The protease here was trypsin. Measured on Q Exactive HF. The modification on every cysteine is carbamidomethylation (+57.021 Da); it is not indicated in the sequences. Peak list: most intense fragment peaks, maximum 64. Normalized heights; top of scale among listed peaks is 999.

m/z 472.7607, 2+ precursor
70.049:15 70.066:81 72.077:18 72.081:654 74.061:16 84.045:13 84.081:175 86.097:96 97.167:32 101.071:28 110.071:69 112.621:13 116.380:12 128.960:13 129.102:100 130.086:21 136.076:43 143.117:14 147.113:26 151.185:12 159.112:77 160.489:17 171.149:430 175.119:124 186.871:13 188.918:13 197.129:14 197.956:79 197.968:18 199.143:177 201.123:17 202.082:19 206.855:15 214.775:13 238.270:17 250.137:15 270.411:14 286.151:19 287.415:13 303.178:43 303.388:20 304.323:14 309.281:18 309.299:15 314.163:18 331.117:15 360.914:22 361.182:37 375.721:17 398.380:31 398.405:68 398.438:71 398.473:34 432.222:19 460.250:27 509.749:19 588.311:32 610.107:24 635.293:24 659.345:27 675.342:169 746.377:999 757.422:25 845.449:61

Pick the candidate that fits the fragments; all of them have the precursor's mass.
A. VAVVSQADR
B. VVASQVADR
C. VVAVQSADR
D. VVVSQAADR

VVASQVADR (B).

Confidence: confident
Fragment ions:
175.119 → y1
361.182 → y3
460.250 → y4
588.311 → y5
675.342 → y6
746.377 → y7
845.449 → y8
199.143 → b2
171.149 → a2
72.081 → Imm-V
84.045 → Imm-Q-NH3
101.071 → Imm-Q